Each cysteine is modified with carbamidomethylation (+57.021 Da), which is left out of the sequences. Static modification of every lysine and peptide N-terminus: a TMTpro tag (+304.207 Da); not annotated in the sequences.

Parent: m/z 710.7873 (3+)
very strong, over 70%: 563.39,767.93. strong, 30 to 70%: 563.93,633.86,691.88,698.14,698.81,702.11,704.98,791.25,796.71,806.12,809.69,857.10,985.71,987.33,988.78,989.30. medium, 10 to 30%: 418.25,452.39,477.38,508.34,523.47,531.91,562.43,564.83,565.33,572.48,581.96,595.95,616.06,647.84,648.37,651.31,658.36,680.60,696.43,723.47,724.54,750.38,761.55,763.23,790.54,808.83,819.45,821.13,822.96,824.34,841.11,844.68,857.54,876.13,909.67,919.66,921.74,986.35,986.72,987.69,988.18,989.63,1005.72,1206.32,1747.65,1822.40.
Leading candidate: LFGAKPVSLTGK (98%)
Molecular formula: C81[13C]21H171N17[15N]6O24 | Calculated mass: 2129.3394 Da | Matched intensity: 18% | Backbone bonds with an ion: 6 of 11 | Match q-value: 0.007 | Measured neutral mass: 2129.340 Da
Interpreted peaks:
m/z 418.25: b1+
m/z 508.34: y2+
m/z 563.39: b5++
m/z 565.33: b2+
m/z 696.43: b8-NH3++ or b8-H2O++
m/z 761.55: b9++
m/z 809.69: y5+
m/z 857.10: y11++
m/z 1005.72: y7+

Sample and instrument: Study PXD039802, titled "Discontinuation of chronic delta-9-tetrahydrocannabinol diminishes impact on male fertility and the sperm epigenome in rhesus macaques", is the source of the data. The origin of the sample is Macaca mulatta. Recorded for this sample: run type: fraction series; material: seminal fluid; mixed conditions: pre-THC, moderate THC, heavy THC and post-discontinuation samples plus pooled reference. Digest: trypsin. The mass spectrometer was Orbitrap Fusion. Expect fragment mass errors of up to 0.5 m/z.